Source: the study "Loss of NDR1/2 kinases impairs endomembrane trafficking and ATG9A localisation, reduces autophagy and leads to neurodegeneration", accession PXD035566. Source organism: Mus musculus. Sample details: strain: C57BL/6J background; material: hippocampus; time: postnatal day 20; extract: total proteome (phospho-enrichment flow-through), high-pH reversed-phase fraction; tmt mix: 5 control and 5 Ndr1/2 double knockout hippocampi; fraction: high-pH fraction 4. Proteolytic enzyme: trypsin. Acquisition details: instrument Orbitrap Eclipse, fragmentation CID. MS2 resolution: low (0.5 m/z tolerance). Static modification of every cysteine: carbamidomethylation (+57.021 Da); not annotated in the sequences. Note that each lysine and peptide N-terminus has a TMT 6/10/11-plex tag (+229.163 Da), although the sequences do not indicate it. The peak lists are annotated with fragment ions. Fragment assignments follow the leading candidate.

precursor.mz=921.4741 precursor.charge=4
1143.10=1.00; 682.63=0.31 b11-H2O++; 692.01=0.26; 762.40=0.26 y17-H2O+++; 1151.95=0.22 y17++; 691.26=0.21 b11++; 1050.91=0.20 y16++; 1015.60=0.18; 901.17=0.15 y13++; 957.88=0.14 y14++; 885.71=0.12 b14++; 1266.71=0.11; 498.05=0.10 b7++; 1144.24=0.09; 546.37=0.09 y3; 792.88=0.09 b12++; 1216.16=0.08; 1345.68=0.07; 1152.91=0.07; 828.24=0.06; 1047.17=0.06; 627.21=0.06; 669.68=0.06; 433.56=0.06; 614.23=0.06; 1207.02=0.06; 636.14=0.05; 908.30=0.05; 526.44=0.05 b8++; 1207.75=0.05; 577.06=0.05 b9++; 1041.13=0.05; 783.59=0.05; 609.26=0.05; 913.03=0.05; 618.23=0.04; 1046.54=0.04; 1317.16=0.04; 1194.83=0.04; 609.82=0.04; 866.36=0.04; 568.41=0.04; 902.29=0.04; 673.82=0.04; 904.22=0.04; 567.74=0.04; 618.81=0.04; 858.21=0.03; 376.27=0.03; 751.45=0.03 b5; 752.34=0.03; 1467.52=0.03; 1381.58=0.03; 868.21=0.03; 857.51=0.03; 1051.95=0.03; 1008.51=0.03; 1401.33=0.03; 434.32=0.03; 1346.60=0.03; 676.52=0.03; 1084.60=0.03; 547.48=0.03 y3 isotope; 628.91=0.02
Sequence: AVTLHDQGTTQW[Oxidation]ADLSSQFYLREEDIGK
Est. probability: 75%
Competing matches: none of these, probability 25%
Observed mass: 3681.867 Da